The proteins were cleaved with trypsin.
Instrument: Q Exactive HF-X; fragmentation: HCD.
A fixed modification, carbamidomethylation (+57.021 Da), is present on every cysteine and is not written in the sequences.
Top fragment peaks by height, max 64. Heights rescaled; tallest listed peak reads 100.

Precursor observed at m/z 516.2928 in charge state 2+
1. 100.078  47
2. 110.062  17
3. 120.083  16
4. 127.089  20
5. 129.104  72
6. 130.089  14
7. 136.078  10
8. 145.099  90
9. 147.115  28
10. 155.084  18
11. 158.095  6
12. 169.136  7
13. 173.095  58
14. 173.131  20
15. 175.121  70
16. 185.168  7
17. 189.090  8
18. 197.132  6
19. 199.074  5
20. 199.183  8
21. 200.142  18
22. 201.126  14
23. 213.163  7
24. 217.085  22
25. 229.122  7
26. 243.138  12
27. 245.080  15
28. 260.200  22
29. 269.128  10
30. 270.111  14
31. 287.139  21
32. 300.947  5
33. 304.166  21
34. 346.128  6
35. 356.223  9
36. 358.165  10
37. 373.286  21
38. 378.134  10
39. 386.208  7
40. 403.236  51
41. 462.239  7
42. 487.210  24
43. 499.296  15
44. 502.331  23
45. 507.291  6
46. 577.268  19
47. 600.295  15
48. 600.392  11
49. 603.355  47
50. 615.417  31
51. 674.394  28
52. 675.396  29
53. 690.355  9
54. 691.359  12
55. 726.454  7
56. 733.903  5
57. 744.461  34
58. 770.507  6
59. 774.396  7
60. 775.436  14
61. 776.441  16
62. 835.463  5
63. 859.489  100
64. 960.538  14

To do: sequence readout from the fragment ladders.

The precursor ion (m/z 516.2928, charge 2+) has a neutral mass of 1030.571 Da.

The y ladder begins at 19.018 (water plus a proton) and is read from the C-terminus:
y1 147.115: +128.097 = K
y2 260.200: +113.085 = L/I
y3 373.286: +113.086 = L/I
y4 502.331: +129.045 = E
y5 615.417: +113.086 = L/I
y6 744.461: +129.044 = E
y7 859.489: +115.028 = D
End of the y ladder to MH+: 172.09 = possibly A + T

Reading, N- to C-terminus: <gap 172.09>DELELLK (unresolved stretches are given as masses). L stands for leucine or isoleucine, which have the same mass.

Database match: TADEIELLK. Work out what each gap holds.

TA accounts for the 172.09 gap (calc. 172.085).
Total: 1030.555 Da calculated, 1030.571 Da from the precursor.

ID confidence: confident, 98%
Assignments: {"y1-H2O": 129.104, "y1-NH3": 130.089, "a2": 145.099, "y1": 147.115, "b2-H2O": 155.084, "b2": 173.095, "y2": 260.200, "b3-H2O": 270.111, "int. IEL": 356.223, "int. DEI": 358.165, "y3": 373.286, "int. DEIE": 487.210, "y4": 502.331, "precursor-H2O++": 507.291, "y5": 615.417, "y6-H2O": 726.454, "y6": 744.461, "y7": 859.489}